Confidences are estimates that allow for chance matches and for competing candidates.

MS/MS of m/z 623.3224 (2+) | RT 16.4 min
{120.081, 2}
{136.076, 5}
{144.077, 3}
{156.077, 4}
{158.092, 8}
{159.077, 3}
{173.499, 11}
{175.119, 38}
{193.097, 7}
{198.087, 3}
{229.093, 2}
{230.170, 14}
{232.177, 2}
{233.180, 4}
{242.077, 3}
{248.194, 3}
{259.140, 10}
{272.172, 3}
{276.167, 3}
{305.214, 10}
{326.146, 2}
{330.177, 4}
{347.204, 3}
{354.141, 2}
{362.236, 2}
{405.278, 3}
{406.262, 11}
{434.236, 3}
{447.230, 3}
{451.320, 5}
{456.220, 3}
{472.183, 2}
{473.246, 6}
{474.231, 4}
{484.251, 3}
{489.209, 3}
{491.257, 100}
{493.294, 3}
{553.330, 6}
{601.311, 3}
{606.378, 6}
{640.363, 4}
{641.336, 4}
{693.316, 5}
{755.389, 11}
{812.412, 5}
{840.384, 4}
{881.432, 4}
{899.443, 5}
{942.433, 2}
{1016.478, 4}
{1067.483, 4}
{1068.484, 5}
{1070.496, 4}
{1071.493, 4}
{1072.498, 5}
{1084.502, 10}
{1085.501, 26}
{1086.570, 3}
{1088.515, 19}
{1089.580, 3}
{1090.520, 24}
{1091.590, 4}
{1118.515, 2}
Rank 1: (tmtpro)-TFSDGSATR (near certain, 99%)
PTMs: a TMTpro tag on the N-terminus; Chemical formula: C46[13C]7H85N13[15N]2O19; Theoretical neutral mass: 1244.6322 Da; Precursor error: -1.5 ppm; Share of listed intensity explained: 52%; Bond coverage: 8 of 8; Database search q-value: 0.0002; Species: Rattus norvegicus; Order not fixed by the main ion series: none
Explained peaks: 120.081 is imm F; 158.092 is y1-NH3; 159.077 is internal SA; 175.119 is y1; 259.140 is y2-NH3; 276.167 is y2; 305.214 is whole tag; 330.177 is y3-NH3; 347.204 is y3; 406.262 is b1; 434.236 is y4; 473.246 is y5-H2O; 474.231 is y5-NH3; 491.257 is y5; 553.330 is b2; 640.363 is b3; 693.316 is y7; 755.389 is b4; 812.412 is b5; 840.384 is y8; 881.432 is b6-H2O; 899.443 is b6

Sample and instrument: Organism of origin: Rattus norvegicus. Digestion protease: trypsin. Fragmentation was carried out by HCD, with Orbitrap Fusion as the instrument.